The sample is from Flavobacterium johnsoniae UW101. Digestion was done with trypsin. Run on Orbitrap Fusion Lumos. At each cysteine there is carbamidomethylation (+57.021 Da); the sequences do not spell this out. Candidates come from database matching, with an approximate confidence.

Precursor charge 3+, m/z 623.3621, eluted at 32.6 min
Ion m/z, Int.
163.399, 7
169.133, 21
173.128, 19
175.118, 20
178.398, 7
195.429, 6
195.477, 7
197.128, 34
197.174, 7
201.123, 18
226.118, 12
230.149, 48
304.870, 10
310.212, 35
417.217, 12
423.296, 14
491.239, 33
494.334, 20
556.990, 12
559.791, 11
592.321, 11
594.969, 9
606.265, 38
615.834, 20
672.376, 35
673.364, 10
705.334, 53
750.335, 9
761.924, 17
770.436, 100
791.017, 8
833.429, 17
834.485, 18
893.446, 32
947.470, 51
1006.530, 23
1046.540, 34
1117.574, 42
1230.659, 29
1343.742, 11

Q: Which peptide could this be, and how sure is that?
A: VTKPVLLAVNKVDNAMR
Match confidence: near certain

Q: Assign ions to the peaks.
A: 175.118 y1, 491.239 y4, 606.265 y5, 705.334 y6, 833.429 y7, 417.217 y7++, 947.470 y8, 1046.540 y9, 1117.574 y10, 1230.659 y11, 615.834 y11++, 1343.742 y12, 672.376 y12++, 770.436 y14++, 834.485 y15++, 201.123 b2, 761.924 y14-NH3++, 173.128 a2, 169.133 internal PV-CO, 197.128 internal PV, 230.149 internal TK, 310.212 internal PVL, 423.296 internal PVLL, 494.334 internal PVLLA

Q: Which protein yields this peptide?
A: GTPase Der (der, A5FIR0), residues 111 to 127.